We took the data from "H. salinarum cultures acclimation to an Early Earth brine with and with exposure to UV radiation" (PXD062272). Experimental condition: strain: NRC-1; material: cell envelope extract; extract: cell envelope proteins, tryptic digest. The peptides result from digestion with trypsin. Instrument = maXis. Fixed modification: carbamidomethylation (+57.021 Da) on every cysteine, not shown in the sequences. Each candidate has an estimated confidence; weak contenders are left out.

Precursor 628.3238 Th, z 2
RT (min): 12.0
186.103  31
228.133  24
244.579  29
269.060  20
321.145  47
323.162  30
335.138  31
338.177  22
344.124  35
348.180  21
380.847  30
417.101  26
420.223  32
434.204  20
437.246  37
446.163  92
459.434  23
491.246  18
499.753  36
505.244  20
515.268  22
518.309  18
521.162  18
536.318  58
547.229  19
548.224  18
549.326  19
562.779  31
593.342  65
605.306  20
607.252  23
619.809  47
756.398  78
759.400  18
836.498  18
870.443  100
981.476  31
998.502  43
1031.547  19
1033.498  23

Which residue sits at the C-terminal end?
The residue is arginine (R).

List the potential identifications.
ASVQNYGVVYR
How sure: 99%
Competing matches: none found

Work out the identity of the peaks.
VQ internal (228.133) | y2 (338.177) | y3-NH3 (420.223) | NYGV internal (434.204) | y3 (437.246) | y8-NH3++ (491.246) | y8++ (499.753) | y4-H2O (518.309) | y4 (536.318) | y5 (593.342) | p-NH3++ (619.809) | y6 (756.398) | y7 (870.443) | y8-NH3 (981.476) | y8 (998.502)